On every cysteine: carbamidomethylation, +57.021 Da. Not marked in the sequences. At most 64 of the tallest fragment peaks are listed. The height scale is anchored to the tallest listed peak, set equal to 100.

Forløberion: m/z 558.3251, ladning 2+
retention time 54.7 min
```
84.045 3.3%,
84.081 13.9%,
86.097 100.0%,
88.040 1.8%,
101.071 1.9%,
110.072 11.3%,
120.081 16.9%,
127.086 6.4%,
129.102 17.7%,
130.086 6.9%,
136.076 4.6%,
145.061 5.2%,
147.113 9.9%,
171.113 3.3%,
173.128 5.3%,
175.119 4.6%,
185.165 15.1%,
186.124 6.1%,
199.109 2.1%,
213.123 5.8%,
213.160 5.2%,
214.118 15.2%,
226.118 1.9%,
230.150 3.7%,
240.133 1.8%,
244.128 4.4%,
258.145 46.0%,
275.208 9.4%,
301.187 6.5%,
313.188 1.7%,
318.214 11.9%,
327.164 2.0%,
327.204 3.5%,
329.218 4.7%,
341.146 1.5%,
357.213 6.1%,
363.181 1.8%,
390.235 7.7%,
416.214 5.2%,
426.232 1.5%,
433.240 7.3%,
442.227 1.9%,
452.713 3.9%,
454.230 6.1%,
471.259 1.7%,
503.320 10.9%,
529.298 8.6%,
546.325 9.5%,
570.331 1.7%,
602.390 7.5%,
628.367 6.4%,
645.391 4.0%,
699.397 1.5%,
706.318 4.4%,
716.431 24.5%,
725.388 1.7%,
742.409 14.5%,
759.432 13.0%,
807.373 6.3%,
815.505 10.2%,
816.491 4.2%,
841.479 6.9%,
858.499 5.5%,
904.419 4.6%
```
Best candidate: LVGNSVLDK(carb)K
Chance of being right: 55%
Could also be: GSVQQLLDKK 25%; LVGSNVLDK(carb)K 5%
Observed mass: 1114.636 Da
Interpreted peaks for the first candidate: 86.097 imm. L/I, 129.102 y1-18, 185.165 a2, 84.081 imm. K-17, 318.214 y2, 147.113 y1, 546.325 y4, 529.298 y4-17, 433.240 y3, 130.086 y1-17, 301.187 y2-17, 628.367 y5-17, 454.230 b5-17, 416.214 y3-17, 213.160 b2, 645.391 y5, 88.040 imm. D, 471.259 b5, 570.331 b6

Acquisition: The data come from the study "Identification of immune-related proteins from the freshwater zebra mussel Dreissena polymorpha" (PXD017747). The sample derives from Dreissena polymorpha. Digested with trypsin. The mass spectrometer was Q Exactive HF.